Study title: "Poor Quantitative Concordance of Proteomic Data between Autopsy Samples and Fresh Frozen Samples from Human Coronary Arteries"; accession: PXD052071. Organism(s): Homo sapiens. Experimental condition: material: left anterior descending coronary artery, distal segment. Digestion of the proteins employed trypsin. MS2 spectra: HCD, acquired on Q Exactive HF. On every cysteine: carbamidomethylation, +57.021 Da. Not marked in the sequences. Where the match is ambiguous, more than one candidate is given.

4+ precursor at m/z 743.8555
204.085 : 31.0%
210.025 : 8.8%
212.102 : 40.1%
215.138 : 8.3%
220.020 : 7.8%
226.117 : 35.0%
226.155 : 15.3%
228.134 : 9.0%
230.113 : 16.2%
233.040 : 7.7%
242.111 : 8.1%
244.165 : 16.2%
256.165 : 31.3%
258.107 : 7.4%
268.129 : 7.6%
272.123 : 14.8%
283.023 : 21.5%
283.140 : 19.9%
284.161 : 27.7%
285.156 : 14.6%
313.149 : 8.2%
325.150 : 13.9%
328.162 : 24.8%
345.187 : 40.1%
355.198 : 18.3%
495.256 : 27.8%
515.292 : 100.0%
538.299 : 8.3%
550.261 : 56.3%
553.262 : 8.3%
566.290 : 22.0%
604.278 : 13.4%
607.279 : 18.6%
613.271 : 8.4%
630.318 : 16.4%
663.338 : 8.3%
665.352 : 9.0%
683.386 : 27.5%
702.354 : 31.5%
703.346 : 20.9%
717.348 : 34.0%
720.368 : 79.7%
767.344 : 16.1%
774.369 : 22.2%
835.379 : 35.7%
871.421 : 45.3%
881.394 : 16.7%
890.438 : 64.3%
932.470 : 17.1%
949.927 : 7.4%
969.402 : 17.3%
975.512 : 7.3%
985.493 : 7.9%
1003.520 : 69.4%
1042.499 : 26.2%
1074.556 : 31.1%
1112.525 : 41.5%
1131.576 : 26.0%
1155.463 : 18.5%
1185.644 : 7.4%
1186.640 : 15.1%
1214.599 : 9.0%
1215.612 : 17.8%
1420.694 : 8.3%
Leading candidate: IAHENTCPQAPQDGPPGAEEAALETLQK (prob. 60%); none of these (prob. 40%)
Fragment assignments:
mz,ion
1131.576,y10
566.290,y10^2
630.318,y12^2 +GA
226.117,b4^2
283.140,b5^2 +N
985.493,y9-NH3
325.150,b6-NH3^2